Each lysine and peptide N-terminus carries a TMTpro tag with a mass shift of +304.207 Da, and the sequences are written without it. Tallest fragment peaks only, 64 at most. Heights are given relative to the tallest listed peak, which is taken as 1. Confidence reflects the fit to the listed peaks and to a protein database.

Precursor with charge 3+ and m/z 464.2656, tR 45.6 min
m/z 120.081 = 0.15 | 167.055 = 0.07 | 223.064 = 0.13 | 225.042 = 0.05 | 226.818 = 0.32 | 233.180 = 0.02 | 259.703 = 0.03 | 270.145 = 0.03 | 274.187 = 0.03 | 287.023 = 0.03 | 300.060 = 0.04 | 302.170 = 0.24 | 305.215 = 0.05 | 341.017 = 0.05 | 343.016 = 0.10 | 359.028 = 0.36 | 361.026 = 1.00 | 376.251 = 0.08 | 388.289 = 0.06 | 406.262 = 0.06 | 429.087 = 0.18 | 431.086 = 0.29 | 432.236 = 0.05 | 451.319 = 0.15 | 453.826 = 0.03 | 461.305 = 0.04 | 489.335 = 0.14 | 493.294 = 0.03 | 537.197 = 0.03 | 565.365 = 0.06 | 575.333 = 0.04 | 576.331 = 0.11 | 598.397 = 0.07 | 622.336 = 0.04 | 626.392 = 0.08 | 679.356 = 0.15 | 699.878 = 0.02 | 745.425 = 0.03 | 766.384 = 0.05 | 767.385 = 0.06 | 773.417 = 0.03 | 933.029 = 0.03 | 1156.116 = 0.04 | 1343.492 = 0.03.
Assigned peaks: 451.319 y(1), 565.365 y(2), 406.262 b(1), 493.294 b(2), 622.336 b(3), 679.356 b(4), 120.081 imm F, 305.215 whole tag
Interpretation: TSEGFNK, probability 90%
Elemental formula: C49[13C]14H101N11[15N]4O19
Mass error: +0.0 ppm
Matched intensity: 15%
Bonds covered: 6 of 6

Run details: Sample from Bdellovibrio bacteriovorus HD100. Recorded for this sample: strain: HD100 and K-12 MG1655; material: cell pellet; genotype: wild type; medium: Ca/HEPES buffer. Peptides were generated by digestion with trypsin. The measurements were made on Orbitrap Fusion Lumos.